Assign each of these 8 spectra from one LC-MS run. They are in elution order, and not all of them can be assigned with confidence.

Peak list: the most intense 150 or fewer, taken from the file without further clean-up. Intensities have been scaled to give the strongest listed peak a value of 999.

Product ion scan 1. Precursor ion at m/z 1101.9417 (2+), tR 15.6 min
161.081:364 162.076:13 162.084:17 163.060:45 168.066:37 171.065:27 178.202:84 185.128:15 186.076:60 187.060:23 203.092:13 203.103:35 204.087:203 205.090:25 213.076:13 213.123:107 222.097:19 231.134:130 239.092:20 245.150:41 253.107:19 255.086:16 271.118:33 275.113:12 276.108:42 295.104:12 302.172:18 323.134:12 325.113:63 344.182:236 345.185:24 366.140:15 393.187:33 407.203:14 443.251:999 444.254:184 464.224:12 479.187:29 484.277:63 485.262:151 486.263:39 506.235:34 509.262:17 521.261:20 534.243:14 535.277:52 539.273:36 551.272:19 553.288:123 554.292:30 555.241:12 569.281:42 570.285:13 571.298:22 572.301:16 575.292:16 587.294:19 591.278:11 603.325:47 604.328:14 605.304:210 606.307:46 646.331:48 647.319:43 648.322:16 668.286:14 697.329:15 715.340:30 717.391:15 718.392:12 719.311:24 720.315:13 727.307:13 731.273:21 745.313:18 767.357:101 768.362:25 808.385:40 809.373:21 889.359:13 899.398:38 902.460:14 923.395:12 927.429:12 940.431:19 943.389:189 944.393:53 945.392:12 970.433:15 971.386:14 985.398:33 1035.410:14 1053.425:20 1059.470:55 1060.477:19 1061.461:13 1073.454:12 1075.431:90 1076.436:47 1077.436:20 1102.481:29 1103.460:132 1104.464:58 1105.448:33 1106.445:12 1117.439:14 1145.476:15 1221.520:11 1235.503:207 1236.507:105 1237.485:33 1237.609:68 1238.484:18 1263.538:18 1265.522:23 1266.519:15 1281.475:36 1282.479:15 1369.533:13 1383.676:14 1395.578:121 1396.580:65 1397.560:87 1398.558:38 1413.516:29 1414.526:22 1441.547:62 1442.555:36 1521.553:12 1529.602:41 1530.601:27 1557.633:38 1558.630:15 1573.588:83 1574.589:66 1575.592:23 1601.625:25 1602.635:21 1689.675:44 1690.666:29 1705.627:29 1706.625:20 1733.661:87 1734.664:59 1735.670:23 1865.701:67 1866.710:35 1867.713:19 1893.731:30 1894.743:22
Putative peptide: not identified

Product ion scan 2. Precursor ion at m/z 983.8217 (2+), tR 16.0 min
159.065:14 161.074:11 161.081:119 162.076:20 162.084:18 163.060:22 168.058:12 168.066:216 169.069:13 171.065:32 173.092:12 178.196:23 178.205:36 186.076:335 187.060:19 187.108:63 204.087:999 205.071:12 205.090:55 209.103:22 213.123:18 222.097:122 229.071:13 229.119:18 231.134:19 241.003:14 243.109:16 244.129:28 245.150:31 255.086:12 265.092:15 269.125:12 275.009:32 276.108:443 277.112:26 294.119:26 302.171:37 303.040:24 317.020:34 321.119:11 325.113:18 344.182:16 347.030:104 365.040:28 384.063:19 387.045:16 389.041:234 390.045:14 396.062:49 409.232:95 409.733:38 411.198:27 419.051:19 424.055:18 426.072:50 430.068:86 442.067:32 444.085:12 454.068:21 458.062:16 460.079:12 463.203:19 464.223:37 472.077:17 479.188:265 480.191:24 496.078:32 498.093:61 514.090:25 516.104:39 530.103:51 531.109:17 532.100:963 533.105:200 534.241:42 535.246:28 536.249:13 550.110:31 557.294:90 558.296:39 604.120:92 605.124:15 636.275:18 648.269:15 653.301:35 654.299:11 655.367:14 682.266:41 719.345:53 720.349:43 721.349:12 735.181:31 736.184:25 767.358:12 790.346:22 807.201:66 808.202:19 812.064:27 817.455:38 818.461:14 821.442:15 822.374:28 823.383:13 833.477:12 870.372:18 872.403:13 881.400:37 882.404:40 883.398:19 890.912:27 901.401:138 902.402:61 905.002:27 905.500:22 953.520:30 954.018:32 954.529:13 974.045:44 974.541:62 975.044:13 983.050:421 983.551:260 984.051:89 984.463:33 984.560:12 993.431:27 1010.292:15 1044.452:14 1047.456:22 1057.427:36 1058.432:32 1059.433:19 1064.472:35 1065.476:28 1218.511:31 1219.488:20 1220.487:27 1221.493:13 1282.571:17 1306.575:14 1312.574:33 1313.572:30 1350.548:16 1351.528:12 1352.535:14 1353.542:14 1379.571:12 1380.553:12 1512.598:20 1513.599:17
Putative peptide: no confident match

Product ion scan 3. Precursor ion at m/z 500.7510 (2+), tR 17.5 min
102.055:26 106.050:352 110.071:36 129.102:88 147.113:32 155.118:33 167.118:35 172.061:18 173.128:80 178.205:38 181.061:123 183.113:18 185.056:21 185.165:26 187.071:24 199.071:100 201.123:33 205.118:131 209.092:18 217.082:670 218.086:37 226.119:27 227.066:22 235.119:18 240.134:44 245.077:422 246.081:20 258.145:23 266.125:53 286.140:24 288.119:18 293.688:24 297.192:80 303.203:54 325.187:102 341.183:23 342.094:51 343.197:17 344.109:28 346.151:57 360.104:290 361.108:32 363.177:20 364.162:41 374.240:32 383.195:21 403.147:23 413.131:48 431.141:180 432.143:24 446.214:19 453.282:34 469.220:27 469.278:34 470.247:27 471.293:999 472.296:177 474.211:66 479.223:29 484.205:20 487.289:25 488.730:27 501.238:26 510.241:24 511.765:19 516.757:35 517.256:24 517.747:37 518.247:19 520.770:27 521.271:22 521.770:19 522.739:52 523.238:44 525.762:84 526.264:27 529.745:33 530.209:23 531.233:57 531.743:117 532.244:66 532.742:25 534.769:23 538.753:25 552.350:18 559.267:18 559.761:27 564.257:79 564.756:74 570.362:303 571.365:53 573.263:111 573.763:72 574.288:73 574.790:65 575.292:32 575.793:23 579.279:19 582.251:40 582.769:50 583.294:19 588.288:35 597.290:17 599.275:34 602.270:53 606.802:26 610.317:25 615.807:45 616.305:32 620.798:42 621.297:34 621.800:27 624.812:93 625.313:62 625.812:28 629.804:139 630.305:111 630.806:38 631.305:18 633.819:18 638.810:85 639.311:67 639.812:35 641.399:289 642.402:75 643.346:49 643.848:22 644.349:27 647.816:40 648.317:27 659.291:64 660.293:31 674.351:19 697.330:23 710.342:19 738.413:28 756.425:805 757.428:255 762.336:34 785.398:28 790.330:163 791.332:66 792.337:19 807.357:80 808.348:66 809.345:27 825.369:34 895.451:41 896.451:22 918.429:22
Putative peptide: DEDAVPAGVK
ID confidence: 99%
Precursor mass error: +0.2 ppm; Explained intensity: 50%; Order not shown by the fragments: D1-E2, G8-V9
Annotated peaks:
102.055 → Imm-E
129.102 → y1-H2O+
147.113 → y1+
187.071 → internal-DA
217.082 → a2+
218.086 → a2+ isotope
226.119 → internal-PAG
227.066 → b2-H2O+
245.077 → b2+
246.081 → b2+ isotope
286.140 → internal-DAV
303.203 → y3+
325.187 → internal-VPAG
342.094 → b3-H2O+
360.104 → b3+
361.108 → b3+ isotope
374.240 → y4+
383.195 → internal-DAVP
403.147 → a4+
413.131 → b4-H2O+
431.141 → b4+
432.143 → b4+ isotope
471.293 → y5+
472.296 → y5+ isotope
530.209 → b5+
570.362 → y6+
571.365 → y6+ isotope
641.399 → y7+
642.402 → y7+ isotope
738.413 → y8-H2O+
756.425 → y8+
757.428 → y8+ isotope

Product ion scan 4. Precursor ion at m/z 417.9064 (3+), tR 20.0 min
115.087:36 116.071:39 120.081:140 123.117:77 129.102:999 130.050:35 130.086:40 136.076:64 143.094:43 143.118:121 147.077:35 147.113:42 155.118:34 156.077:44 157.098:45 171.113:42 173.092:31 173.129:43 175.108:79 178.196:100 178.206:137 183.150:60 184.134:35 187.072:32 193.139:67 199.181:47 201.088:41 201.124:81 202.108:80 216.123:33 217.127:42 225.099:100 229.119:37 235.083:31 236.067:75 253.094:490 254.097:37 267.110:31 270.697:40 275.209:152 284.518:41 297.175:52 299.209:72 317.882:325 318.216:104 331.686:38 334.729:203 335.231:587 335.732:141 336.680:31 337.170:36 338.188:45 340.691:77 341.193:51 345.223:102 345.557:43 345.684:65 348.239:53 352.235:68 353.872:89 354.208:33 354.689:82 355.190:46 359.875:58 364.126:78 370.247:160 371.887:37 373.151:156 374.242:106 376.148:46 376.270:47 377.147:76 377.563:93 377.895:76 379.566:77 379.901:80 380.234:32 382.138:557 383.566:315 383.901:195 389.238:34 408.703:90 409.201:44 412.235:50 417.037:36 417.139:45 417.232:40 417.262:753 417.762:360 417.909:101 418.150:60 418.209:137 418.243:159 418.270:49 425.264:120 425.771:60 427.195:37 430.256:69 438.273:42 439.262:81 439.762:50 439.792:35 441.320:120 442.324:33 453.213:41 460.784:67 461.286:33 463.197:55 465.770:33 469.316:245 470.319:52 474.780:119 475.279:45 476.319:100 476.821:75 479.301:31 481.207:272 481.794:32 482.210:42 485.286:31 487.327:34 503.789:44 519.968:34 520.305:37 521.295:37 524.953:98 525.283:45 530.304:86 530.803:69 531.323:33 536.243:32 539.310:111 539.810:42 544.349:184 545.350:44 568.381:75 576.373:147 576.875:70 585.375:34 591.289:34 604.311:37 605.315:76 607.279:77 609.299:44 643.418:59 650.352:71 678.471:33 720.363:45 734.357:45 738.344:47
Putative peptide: DHEVKVGIKAVG
ID confidence: 98%
Precursor mass error: -0.7 ppm; Explained intensity: 25%; Protein's organism: Physcomitrium patens; Order not shown by the fragments: V11-G12
Annotated peaks:
157.098 → y2-H2O+
175.108 → y2+
225.099 → a2+
235.083 → b2-H2O+
253.094 → b2+
254.097 → b2+ isotope
299.209 → internal-GIK
345.684 → b6-H2O++
354.689 → b6++
355.190 → b6++ isotope
364.126 → b3-H2O+
370.247 → internal-GIKA
374.242 → y4+
379.566 → y11+++
379.901 → y11+++ isotope
380.234 → y11+++ 2nd isotope
382.138 → b3+
412.235 → p-NH3+++
417.909 → p+++
453.213 → a4+
463.197 → b4-H2O+
481.207 → b4+
482.210 → b4+ isotope
487.327 → y5+
503.789 → b9++
530.304 → b10-H2O++
530.803 → b10-H2O++ isotope
539.310 → b10++
539.810 → b10++ isotope
544.349 → y6+
545.350 → y6+ isotope
591.289 → b5-H2O+
609.299 → b5+
643.418 → y7+

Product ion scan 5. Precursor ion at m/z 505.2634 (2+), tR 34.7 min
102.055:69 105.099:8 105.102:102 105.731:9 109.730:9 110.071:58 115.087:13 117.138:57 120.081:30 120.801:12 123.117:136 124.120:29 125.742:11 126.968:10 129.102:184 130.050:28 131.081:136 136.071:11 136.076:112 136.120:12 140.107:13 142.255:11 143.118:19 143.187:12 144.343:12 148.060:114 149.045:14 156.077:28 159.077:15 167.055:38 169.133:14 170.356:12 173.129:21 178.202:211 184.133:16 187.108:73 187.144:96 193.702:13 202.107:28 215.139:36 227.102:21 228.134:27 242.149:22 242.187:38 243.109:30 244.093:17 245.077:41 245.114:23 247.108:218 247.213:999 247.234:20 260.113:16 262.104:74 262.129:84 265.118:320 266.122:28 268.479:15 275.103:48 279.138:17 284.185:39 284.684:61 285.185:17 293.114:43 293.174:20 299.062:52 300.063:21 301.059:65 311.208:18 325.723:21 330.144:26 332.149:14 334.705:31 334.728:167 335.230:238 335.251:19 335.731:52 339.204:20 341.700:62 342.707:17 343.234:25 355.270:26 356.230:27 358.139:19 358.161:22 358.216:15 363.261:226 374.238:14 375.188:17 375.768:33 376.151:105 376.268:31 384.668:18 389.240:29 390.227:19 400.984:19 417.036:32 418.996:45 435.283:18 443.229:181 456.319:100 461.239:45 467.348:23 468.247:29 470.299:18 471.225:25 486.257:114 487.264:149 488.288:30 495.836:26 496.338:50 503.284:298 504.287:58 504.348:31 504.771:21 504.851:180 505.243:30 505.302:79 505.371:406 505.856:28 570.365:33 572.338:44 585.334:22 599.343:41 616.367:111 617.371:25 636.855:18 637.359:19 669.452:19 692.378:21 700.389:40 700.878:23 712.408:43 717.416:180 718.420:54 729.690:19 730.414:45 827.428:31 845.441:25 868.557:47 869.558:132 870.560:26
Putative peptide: EYTIKINE
ID confidence: 99%
Precursor mass error: -0.5 ppm; Explained intensity: 26%; Protein's organism: Physcomitrium patens; Order not shown by the fragments: E1-Y2
Annotated peaks:
102.055 → a1+
130.050 → y1-H2O+
136.076 → Imm-Y
148.060 → y1+
244.093 → y2-H2O+
245.077 → y2-NH3+
262.104 → y2+
265.118 → a2+
266.122 → a2+ isotope
275.103 → b2-H2O+
293.114 → b2+
343.234 → internal-TIK
355.270 → internal-IKI
356.230 → internal-KIN
358.161 → y3-NH3+
375.188 → y3+
376.151 → b3-H2O+
456.319 → internal-TIKI
486.257 → y4-NH3+
503.284 → y4+
504.287 → y4+ isotope
599.343 → y5-NH3+
616.367 → y5+
617.371 → y5+ isotope
700.389 → y6-NH3+
717.416 → y6+
718.420 → y6+ isotope
730.414 → b6-H2O+
845.441 → b7-NH3+

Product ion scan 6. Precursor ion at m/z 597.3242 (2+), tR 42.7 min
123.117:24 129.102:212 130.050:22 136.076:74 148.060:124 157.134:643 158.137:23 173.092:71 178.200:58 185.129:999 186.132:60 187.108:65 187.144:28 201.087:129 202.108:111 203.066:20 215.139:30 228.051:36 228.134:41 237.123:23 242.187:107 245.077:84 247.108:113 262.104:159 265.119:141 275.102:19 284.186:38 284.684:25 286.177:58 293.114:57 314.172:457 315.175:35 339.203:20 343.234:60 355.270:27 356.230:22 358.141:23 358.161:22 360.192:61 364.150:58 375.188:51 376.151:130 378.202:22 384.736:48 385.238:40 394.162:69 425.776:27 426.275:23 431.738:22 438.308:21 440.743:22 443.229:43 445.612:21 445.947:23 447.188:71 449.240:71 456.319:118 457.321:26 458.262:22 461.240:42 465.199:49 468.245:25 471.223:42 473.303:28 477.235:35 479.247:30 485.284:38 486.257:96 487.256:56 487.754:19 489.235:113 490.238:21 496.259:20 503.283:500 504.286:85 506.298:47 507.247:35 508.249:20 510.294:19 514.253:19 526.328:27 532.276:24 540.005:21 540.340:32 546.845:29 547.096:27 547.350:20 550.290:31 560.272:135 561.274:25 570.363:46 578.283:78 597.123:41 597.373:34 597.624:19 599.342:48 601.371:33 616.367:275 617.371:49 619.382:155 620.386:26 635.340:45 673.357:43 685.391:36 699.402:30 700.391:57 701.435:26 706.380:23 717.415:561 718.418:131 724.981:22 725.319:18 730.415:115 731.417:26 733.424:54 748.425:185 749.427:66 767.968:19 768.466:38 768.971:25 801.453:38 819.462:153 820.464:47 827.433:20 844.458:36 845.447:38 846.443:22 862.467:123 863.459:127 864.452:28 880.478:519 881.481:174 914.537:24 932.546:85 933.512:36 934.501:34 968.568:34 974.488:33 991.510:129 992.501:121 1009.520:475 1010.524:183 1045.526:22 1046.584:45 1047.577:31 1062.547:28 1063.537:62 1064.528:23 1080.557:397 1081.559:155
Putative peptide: IAEYTIKINE
ID confidence: 99%
Precursor mass error: -0.1 ppm; Explained intensity: 77%; Protein's organism: Physcomitrium patens; Order not shown by the fragments: none
Annotated peaks:
130.050 → y1-H2O+
136.076 → Imm-Y
148.060 → y1+
157.134 → a2+
158.137 → a2+ isotope
173.092 → internal-AE-CO
185.129 → b2+
186.132 → b2+ isotope
187.144 → internal-TI-CO
201.087 → internal-AE
215.139 → internal-TI
228.134 → internal-IN
237.123 → internal-YT-CO
242.187 → internal-IK
245.077 → y2-NH3+
247.108 → internal-YT-H2O
262.104 → y2+
265.119 → internal-YT
275.102 → internal-EY-H2O
286.177 → a3+
293.114 → internal-EY
314.172 → b3+
315.175 → b3+ isotope
343.234 → internal-TIK
355.270 → internal-IKI
356.230 → internal-KIN
358.161 → y3-NH3+
360.192 → internal-YTI-H2O
364.150 → internal-AEY
375.188 → y3+
376.151 → internal-EYT-H2O
378.202 → internal-YTI
394.162 → internal-EYT
431.738 → y7-H2O++
440.743 → y7++
449.240 → a4+
456.319 → internal-TIKI
457.321 → internal-TIKI isotope
458.262 → b8-NH3++
465.199 → internal-AEYT
477.235 → b4+
486.257 → y4-NH3+
487.256 → y4-NH3+ isotope
496.259 → y8-H2O++
503.283 → y4+
504.286 → y4+ isotope
506.298 → internal-YTIK
507.247 → internal-EYTI
508.249 → internal-EYTI isotope
550.290 → a5+
560.272 → b5-H2O+
561.274 → b5-H2O+ isotope
578.283 → b5+
599.342 → y5-NH3+
616.367 → y5+
617.371 → y5+ isotope
673.357 → b6-H2O+
699.402 → y6-H2O+
700.391 → y6-NH3+
717.415 → y6+
718.418 → y6+ isotope
801.453 → b7-H2O+
819.462 → b7+
820.464 → b7+ isotope
862.467 → y7-H2O+
863.459 → y7-NH3+
880.478 → y7+
881.481 → y7+ isotope
914.537 → b8-H2O+
932.546 → b8+
991.510 → y8-H2O+
992.501 → y8-NH3+
1009.520 → y8+
1010.524 → y8+ isotope
1046.584 → b9+
1062.547 → y9-H2O+
1063.537 → y9-NH3+
1080.557 → y9+
1081.559 → y9+ isotope

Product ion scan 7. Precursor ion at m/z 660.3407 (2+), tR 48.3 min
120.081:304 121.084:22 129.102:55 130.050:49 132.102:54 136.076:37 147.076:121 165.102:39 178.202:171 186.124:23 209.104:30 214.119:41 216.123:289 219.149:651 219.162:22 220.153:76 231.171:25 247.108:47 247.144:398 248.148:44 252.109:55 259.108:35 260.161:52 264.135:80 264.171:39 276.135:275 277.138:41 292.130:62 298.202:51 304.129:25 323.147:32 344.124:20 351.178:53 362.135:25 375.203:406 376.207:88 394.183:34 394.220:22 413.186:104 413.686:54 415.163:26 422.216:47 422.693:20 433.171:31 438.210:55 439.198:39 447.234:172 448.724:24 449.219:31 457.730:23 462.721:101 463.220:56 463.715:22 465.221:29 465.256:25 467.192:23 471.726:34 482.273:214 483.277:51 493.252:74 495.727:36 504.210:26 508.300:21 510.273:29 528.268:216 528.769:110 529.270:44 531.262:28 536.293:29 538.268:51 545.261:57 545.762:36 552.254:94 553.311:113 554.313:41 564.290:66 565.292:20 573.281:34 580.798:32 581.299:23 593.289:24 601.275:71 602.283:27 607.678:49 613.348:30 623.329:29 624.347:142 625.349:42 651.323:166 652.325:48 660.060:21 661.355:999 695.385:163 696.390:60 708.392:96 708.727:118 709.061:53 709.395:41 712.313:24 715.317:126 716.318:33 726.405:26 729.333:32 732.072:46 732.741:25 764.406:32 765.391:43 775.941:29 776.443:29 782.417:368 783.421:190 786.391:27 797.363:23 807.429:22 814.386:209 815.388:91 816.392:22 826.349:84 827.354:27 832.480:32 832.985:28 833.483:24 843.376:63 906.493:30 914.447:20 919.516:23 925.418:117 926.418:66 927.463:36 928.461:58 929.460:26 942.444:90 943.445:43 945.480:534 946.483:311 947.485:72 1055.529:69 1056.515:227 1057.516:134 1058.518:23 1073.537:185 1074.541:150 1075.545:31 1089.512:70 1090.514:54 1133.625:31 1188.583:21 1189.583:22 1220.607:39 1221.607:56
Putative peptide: VFQYSAAAHNVL
ID confidence: 99%
Precursor mass error: -0.1 ppm; Explained intensity: 56%; Protein's organism: Physcomitrium patens; Order not shown by the fragments: H9-N10
Annotated peaks:
120.081 → Imm-F
121.084 → Imm-F isotope
132.102 → y1+
136.076 → Imm-Y
186.124 → internal-NV-CO
209.104 → internal-AH
214.119 → internal-NV
219.149 → a2+
220.153 → a2+ isotope
231.171 → y2+
247.144 → b2+
248.148 → b2+ isotope
252.109 → internal-HN
264.135 → internal-QY-CO
276.135 → internal-FQ
277.138 → internal-FQ isotope
292.130 → internal-QY
323.147 → internal-AHN
351.178 → internal-HNV
375.203 → b3+
376.207 → b3+ isotope
394.183 → internal-AAHN
422.216 → internal-AHNV
439.198 → internal-FQY
482.273 → y4+
483.277 → y4+ isotope
510.273 → a4+
528.268 → y10-H2O++
528.769 → y10-H2O++ isotope
529.270 → y10-H2O++ 2nd isotope
538.268 → b4+
545.261 → b10++
545.762 → b10++ isotope
553.311 → y5+
554.313 → y5+ isotope
624.347 → y6+
625.349 → y6+ isotope
695.385 → y7+
696.390 → y7+ isotope
764.406 → y8-H2O+
765.391 → y8-NH3+
782.417 → y8+
783.421 → y8+ isotope
927.463 → y9-H2O+
928.461 → y9-NH3+
929.460 → y9-NH3+ isotope
945.480 → y9+
946.483 → y9+ isotope
947.485 → y9+ 2nd isotope
1055.529 → y10-H2O+
1056.515 → y10-NH3+
1057.516 → y10-NH3+ isotope
1058.518 → y10-NH3+ 2nd isotope
1073.537 → y10+
1074.541 → y10+ isotope
1075.545 → y10+ 2nd isotope
1089.512 → b10+
1090.514 → b10+ isotope
1188.583 → b11+
1189.583 → b11+ isotope
1220.607 → y11+
1221.607 → y11+ isotope

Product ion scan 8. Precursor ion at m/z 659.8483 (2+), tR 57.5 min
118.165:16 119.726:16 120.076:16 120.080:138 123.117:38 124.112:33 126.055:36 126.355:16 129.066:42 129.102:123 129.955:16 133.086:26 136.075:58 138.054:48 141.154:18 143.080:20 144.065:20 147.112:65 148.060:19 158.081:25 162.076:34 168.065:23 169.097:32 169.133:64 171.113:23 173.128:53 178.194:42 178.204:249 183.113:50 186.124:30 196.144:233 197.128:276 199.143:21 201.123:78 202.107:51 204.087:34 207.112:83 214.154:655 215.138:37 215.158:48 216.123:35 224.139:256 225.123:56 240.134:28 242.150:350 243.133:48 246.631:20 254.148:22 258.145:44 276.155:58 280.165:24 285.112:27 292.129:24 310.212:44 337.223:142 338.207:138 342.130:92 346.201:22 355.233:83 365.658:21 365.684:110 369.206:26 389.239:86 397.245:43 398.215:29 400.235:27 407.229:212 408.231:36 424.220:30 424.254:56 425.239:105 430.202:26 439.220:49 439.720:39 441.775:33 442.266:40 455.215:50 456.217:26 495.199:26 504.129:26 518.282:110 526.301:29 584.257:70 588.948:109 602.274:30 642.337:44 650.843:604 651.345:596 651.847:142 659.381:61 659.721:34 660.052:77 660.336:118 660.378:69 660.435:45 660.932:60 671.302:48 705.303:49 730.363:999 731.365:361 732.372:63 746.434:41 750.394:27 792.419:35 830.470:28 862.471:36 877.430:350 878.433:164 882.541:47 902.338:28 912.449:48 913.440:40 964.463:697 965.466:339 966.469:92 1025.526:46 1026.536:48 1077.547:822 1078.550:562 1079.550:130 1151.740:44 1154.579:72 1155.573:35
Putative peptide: QILSFPDELEK
ID confidence: 99%
Precursor mass error: +0.3 ppm; Explained intensity: 73%; Order not shown by the fragments: Q1-I2, P6-D7
Annotated peaks:
120.080 → Imm-F
129.102 → y1-H2O+
147.112 → y1+
173.128 → internal-LS-CO
183.113 → internal-LS-H2O
201.123 → internal-LS
214.154 → a2+
215.138 → internal-EL-CO
215.158 → a2+ isotope
224.139 → b2-H2O+
225.123 → b2-NH3+
242.150 → b2+
243.133 → internal-EL
258.145 → y2-H2O+
276.155 → y2+
337.223 → b3-H2O+
338.207 → b3-NH3+
342.130 → internal-PDE
355.233 → b3+
365.684 → y6++
389.239 → y3+
424.254 → b4-H2O+
425.239 → b4-NH3+
439.220 → y7++
439.720 → y7++ isotope
442.266 → b4+
455.215 → internal-PDEL
456.217 → internal-PDEL isotope
518.282 → y4+
584.257 → internal-PDELE
650.843 → p-H2O++
651.345 → p-H2O++ isotope
651.847 → p-H2O++ 2nd isotope
730.363 → y6+
731.365 → y6+ isotope
732.372 → y6+ 2nd isotope
877.430 → y7+
878.433 → y7+ isotope
912.449 → b8-H2O+
964.463 → y8+
965.466 → y8+ isotope
966.469 → y8+ 2nd isotope
1025.526 → b9-H2O+
1026.536 → b9-H2O+ isotope
1077.547 → y9+
1078.550 → y9+ isotope
1079.550 → y9+ 2nd isotope
1154.579 → b10-H2O+
1155.573 → b10-H2O+ isotope

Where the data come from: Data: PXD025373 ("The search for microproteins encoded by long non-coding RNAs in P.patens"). Species of origin: Physcomitrium patens. Peptidomic mass spectrometry of the moss Physcomitrella patens was used to validate translation of small open reading frames predicted in long non-coding RNAs. Conditions of this sample: material: gametophore; extract: endogenous peptides. The peptides under study were measured in the absence of a protease digestion step. Instrument: Q Exactive HF; fragmentation: HCD.